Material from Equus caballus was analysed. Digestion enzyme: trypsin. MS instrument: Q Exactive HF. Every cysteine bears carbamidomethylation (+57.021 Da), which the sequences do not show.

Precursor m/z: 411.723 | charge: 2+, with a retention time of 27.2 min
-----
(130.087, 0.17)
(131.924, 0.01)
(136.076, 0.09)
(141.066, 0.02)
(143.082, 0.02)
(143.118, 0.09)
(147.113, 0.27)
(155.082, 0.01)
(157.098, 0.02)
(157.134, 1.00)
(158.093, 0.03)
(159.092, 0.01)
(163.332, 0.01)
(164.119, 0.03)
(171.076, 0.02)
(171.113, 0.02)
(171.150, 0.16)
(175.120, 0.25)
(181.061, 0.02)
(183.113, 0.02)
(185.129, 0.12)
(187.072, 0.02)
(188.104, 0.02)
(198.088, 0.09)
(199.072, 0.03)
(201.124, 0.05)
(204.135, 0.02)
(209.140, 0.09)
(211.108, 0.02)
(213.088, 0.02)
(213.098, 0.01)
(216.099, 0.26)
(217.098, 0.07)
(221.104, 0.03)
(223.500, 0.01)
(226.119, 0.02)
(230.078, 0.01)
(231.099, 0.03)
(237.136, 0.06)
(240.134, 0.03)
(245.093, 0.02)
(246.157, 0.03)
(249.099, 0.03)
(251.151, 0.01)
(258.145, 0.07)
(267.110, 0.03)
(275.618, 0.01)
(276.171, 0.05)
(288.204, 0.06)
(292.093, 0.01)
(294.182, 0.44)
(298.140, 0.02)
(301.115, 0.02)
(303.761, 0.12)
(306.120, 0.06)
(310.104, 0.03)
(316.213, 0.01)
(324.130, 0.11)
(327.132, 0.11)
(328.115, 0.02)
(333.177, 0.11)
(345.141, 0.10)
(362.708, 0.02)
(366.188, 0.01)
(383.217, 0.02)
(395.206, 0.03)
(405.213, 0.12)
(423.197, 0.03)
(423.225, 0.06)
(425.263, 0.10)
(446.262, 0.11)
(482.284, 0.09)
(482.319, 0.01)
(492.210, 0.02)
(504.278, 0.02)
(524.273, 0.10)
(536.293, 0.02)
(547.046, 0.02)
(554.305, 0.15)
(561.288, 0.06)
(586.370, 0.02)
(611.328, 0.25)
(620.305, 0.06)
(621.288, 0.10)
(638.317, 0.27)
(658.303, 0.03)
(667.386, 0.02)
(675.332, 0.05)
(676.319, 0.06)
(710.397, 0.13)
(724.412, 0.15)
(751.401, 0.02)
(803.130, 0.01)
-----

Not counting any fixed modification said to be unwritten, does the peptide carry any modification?
No reportable modification.

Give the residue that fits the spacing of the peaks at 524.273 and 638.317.
The spacing comes out at 114.044. That corresponds to asparagine (N), residue mass 114.043.

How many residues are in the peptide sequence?
It has 7 residues.

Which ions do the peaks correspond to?
y1 (147.113), y2 (294.182), y3 (423.225), y4 (524.273), y5 (638.317), y6 (751.401), b2 (185.129), y1-NH3 (130.087), y2-H2O (276.171), y3-H2O (405.213), y5-H2O (620.305), y5-NH3 (621.288), a2 (157.134), internal NT-CO (188.104), internal NT-H2O (198.088), internal TE-H2O (213.088), internal NT (216.099), internal TE (231.099), internal NTE-H2O (327.132), internal NTE (345.141), internal NTEF (492.210)

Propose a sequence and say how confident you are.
{"AINTEFK": "firm, 99%"}

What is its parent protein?
Vimentin (VIM, F7B5C4), residues 91 to 97.